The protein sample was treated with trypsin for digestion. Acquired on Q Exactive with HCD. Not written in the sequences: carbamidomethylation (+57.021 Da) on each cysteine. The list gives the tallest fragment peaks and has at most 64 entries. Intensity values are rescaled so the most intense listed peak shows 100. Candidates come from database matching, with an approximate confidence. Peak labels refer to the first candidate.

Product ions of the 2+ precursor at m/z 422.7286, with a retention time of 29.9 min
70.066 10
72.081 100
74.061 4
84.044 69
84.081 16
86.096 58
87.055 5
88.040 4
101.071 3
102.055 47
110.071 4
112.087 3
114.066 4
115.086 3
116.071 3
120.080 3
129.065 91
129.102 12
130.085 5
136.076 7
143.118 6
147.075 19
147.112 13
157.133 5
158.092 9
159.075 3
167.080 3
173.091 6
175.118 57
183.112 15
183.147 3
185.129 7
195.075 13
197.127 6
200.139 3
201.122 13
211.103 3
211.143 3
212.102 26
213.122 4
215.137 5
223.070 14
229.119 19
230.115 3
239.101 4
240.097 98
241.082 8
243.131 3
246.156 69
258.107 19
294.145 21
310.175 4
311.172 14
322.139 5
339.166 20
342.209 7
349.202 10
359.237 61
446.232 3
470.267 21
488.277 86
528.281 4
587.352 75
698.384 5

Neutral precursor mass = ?
M = (m/z − 1.00728) × 2 = 843.443 Da.

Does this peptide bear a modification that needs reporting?
No, nothing to report.

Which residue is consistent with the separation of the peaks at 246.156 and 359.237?
The difference is 113.081, which corresponds to leucine or isoleucine (L/I), residue mass 113.084.

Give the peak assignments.
72.081 (imm(V)) | 84.044 (imm(E-H2O)) | 86.096 (imm(L/I)) | 101.071 (imm(Q)) | 102.055 (a1) | 112.087 (imm(R-NH3)) | 157.133 (internal IA-CO) | 158.092 (y1-NH3) | 175.118 (y1) | 185.129 (internal IA) | 201.122 (internal VE-CO) | 215.137 (internal EI-CO) | 229.119 (internal VE) | 230.115 (a2) | 240.097 (b2-H2O) | 241.082 (b2-NH3) | 243.131 (internal EI) | 246.156 (y2) | 258.107 (b2) | 339.166 (b3-H2O) | 342.209 (y3-NH3) | 349.202 (y6-H2O^2) | 359.237 (y3) | 470.267 (y4-H2O) | 488.277 (y4) | 587.352 (y5) | 698.384 (y6-NH3)

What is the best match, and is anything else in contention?
EQVEIAR
Chance of being right: 0.85
Close rivals: QEVLNNK (prob. 0.10)
More than one peptide fits the precursor and some of the fragments.

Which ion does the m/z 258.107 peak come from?
At m/z 258.107: b2, corresponding to the first 2 residues (EQ), charge 1+.

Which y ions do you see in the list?
y1, y2, y3, y4 and y5.

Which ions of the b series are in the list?
b2.

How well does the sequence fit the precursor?
That is an error of -2.8 ppm, since the calculated m/z is 422.7298.